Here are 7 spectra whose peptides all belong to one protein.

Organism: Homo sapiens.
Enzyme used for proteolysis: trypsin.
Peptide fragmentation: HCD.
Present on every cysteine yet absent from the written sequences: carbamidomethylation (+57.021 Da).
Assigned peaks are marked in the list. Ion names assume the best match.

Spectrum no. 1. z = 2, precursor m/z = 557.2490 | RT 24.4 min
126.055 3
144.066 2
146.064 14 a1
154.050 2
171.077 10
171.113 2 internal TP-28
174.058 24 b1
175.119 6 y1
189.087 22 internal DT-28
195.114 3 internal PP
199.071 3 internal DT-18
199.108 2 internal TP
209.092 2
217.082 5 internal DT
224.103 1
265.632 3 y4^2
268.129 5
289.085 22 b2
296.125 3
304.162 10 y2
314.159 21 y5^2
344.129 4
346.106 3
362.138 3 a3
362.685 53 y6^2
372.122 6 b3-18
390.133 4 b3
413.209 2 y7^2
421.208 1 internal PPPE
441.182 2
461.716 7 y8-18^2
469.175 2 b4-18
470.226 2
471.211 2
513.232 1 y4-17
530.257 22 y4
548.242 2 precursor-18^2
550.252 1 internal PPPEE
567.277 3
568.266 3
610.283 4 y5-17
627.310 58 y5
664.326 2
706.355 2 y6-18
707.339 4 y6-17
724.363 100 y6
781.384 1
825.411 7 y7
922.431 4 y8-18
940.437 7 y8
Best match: (+42.01)-MDTPPPEER - near certain

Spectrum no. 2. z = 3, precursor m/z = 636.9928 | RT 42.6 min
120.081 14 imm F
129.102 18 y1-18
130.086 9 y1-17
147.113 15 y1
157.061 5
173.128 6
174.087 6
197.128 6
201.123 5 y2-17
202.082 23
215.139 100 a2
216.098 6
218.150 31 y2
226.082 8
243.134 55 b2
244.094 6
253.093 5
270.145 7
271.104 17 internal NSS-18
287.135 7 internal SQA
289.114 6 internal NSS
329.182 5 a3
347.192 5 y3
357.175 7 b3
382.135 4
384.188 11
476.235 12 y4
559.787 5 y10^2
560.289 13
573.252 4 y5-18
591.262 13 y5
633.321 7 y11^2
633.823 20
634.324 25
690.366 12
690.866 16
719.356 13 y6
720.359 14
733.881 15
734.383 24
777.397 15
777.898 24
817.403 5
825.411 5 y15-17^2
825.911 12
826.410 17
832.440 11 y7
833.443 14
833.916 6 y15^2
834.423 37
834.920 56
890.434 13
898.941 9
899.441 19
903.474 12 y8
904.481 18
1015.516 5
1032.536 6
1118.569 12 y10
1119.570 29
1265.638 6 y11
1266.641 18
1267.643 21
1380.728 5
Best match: LENSSLFSQALKDEEAK - near certain

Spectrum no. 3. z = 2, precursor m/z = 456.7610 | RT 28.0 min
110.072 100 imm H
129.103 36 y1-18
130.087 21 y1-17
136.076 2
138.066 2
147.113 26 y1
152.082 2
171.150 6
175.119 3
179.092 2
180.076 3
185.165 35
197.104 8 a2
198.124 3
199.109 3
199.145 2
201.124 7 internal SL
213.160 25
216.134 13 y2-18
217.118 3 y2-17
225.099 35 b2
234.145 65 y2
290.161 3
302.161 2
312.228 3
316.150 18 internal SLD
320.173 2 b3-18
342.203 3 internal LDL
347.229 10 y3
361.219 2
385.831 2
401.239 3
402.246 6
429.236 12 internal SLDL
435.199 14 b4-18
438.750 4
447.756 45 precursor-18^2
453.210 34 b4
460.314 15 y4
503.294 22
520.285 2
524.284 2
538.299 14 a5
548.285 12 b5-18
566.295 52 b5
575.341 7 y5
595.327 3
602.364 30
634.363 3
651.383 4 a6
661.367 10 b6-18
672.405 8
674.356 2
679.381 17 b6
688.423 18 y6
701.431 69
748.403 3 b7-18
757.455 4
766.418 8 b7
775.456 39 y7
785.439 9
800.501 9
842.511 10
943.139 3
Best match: HSLDLLSK - near certain

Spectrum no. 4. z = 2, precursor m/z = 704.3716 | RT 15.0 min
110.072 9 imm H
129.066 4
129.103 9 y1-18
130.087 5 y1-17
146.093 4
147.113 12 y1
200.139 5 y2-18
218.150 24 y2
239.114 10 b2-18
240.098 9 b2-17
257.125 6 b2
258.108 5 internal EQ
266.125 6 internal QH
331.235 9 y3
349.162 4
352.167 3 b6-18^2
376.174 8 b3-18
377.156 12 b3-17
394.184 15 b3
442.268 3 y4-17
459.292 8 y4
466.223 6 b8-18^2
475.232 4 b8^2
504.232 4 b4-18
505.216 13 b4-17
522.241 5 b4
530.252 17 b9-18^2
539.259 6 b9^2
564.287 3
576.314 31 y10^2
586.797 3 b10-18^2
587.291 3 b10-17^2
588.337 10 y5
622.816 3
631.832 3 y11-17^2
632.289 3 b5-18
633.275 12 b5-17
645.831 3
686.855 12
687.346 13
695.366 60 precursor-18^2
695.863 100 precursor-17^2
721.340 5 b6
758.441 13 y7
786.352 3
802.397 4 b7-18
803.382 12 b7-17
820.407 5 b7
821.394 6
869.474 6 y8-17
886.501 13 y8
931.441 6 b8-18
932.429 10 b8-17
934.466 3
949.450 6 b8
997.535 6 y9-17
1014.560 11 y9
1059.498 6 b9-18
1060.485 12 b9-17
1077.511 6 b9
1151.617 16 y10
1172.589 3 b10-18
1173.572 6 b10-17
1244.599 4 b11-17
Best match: QQHQQAVEQIAK - near certain

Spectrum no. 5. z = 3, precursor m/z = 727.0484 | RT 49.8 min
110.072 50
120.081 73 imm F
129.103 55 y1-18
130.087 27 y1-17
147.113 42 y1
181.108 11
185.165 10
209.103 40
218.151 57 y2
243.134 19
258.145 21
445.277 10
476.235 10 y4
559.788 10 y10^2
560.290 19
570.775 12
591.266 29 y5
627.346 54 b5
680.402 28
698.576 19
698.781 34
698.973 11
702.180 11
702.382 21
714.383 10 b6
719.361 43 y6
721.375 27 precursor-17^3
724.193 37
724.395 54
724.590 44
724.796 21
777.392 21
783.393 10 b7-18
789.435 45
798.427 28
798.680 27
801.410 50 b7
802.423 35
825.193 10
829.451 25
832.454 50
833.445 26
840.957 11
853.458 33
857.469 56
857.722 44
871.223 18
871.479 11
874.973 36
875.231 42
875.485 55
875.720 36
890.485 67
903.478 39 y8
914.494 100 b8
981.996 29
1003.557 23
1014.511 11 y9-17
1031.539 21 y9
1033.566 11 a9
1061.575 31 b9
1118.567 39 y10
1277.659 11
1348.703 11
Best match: LRLEN(+0.98)SSLFSQALKDEEAK - near certain

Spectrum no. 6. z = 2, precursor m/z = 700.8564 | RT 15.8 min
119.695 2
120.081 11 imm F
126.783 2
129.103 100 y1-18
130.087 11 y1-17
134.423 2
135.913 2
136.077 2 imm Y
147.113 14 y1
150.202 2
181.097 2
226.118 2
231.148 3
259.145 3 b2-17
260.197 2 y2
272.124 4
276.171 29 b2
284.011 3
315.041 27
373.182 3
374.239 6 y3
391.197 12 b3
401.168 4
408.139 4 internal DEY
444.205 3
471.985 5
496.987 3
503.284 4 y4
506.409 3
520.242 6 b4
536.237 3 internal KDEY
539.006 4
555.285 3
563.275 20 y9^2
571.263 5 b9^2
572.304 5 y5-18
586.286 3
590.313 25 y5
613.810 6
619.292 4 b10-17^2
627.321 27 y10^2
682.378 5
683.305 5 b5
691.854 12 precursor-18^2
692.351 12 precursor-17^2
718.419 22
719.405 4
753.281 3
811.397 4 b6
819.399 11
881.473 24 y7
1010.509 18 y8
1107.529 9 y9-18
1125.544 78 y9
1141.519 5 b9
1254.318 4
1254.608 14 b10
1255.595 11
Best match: FKDEYKSENIK - near certain

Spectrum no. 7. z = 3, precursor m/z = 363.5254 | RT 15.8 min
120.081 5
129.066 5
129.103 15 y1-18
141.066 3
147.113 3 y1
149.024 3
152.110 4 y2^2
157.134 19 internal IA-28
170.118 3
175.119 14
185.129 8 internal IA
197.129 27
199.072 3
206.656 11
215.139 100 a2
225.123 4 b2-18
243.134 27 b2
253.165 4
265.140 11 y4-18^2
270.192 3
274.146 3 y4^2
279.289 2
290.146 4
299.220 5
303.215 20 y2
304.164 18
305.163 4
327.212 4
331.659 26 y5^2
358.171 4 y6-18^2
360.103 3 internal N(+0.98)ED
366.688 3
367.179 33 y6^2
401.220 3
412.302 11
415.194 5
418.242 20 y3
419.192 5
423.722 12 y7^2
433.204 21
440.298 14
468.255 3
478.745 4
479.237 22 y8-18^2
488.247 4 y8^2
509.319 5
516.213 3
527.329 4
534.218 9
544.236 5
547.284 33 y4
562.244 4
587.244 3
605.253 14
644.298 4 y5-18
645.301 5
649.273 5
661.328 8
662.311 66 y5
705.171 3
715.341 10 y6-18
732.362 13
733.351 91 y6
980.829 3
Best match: LEIAN(+0.98)EDRK - near certain

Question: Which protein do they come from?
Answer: Coiled-coil domain-containing protein 89 (CCDC89, Q8N998).

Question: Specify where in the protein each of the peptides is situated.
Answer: MDTPPPEER (14-22), FKDEYKSENIK (139-149), LRLENSSLFSQALKDEEAK (157-175), LENSSLFSQALKDEEAK (159-175), QQHQQAVEQIAK (238-249), LEIANEDRK (300-308), HSLDLLSK (354-361).

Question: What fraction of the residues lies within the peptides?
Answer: covered=68; length=374 residues; coverage=18%